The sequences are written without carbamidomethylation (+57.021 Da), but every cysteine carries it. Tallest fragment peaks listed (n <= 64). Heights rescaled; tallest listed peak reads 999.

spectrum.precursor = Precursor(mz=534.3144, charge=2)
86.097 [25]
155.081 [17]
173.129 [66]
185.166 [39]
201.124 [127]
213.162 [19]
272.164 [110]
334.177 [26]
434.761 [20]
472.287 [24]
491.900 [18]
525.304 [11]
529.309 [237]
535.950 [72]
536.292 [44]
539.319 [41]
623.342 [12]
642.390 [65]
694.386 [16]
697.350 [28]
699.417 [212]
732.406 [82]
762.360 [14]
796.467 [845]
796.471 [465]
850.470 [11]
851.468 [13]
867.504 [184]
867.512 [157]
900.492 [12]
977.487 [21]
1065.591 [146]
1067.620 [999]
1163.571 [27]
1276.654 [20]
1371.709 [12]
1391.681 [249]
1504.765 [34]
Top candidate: SLAPGLGSIPR
ID confidence: 0.50
Other candidates: SLAPGIGSIPR, 0.50
These differ only by I and L, which have the same mass.
Neutral mass: 1066.614 Da
Ions assigned for the first candidate:
ion	m/z
y4	472.287
y5 +G	529.309
y6 +L	642.390
y7 +G	699.417
y9 +AP	867.504
b2 +SL	201.124
b3 +A	272.164
b6 +PGL	539.319
b9 +GSI	796.467
y9-NH3	850.470
a2	173.129
parent-H2O++	525.304
parent	1067.620
internal-PG	155.081
imm(L/I)	86.097
Probable second peptide in the scan: VIDLWSKANDEVSK, charge 3, m/z 535.28; its peaks: b2 213.162, y7 762.360, y9 977.487, y10 1163.571, y11 1276.654, y12 1391.681, y13 1504.765

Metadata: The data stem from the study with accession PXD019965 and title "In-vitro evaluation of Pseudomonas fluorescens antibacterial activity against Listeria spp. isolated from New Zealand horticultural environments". Species of origin: Pseudomonas fluorescens. Experimental condition: material: cells; medium: BHI broth; time: 24 h growth; extract: whole-cell lysate, tryptic digest. The protein sample was treated with trypsin for digestion. Instrument for these spectra: TripleTOF 6600.